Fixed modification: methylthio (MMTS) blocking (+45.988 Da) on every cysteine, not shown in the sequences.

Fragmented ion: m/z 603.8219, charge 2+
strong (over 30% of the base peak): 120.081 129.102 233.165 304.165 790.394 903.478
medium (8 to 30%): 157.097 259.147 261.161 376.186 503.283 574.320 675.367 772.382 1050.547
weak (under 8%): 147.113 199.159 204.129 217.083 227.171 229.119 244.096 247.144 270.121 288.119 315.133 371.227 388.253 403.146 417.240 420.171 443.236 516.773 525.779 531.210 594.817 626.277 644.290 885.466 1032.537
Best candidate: GVFIDTADQLK
Est. probability: 99%
Mods: none
Error: +0.0 ppm
Share of listed intensity explained: 93%
Bonds covered: 8 of 10
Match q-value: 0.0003
Stretches of unproven order: G1-V2, Q9-L10
Assigned peaks: 147.113 (y1+), 388.253 (y3+), 503.283 (y4+), 574.320 (y5+), 675.367 (y6+), 790.394 (y7+), 903.478 (y8+), 1050.547 (y9+), 525.779 (y9++), 157.097 (b2+), 304.165 (b3+), 371.227 (y3-NH3+), 772.382 (y7-H2O+), 885.466 (y8-H2O+), 443.236 (y8-H2O++), 1032.537 (y9-H2O+), 516.773 (y9-H2O++), 129.102 (a2+), 594.817 (parent-H2O++), 217.083 (internal DT), 229.119 (internal ID), 233.165 (internal FI-CO), 247.144 (internal VF), 261.161 (internal FI), 288.119 (internal DTA), 376.186 (internal FID), 403.146 (internal DTAD), 120.081 (F immonium)

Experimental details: The sample material stems from Paramecium triaurelia. The study asks how germline-specific scnRNAs are selected during programmed DNA elimination in Paramecium and identifies Gtsf1 as a Ptiwi09 partner. For the proteomics, 3xFLAG-Ptiwi09-expressing cells and non-transformed control cells near the onset of autogamy were used for anti-FLAG immunoprecipitation. Co-purified proteins were compared by label-free MS: four Ptiwi09 IP replicates against two control IP replicates. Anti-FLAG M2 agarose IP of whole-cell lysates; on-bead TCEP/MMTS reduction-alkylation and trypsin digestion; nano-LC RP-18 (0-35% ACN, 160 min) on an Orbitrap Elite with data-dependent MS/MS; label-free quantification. Sample conditions: strain: 51; material: whole cells; time: about 1.5 h before onset of autogamy; extract: anti-FLAG immunoprecipitation. The digesting enzyme was trypsin. Spectra from LTQ Orbitrap Elite.